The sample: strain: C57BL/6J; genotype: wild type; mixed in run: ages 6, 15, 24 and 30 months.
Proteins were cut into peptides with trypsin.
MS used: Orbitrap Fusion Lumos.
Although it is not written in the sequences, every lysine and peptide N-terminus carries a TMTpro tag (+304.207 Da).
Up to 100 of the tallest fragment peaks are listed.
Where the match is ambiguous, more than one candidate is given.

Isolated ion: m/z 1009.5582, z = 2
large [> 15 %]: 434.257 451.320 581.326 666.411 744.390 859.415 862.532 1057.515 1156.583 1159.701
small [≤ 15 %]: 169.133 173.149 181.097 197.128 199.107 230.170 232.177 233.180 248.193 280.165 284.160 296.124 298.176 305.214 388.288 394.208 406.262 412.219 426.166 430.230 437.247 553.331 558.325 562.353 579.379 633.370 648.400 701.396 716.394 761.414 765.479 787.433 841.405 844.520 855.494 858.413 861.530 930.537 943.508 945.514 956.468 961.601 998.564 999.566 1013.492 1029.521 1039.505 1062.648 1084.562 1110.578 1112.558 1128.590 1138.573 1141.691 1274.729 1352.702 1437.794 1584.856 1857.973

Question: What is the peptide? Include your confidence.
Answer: EFYDPTVPVSQK - 99%

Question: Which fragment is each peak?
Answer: 169.13: int(VP-CO), 181.10: int(PT-H2O), 197.13: int(VP), 199.11: int(PT), 280.17: int(PTV-H2O), 284.16: int(PVS), 298.18: int(PTV), 305.21: cleaved tag, 406.26: a1, 412.22: int(PVSQ), 426.17: int(FYD), 434.26: b1, 451.32: y1, 553.33: a2, 562.35: y2-NH3, 579.38: y2, 581.33: b2, 648.40: y3-H2O, 666.41: y3, 716.39: a3, 744.39: b3, 765.48: y4, 841.41: b4-H2O, 844.52: y5-H2O, 859.42: b4, 862.53: y5, 956.47: b5, 961.60: y6, 1029.52: a6, 1039.51: b6-H2O, 1057.52: b6, 1062.65: y7, 1128.59: a7, 1138.57: b7-H2O, 1141.69: y8-H2O, 1156.58: b7, 1159.70: y8, 1274.73: y9, 1352.70: b9, 1437.79: y10, 1584.86: y11

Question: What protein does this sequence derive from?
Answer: Claudin-5 (Cldn5, O54942), residues 146 to 157.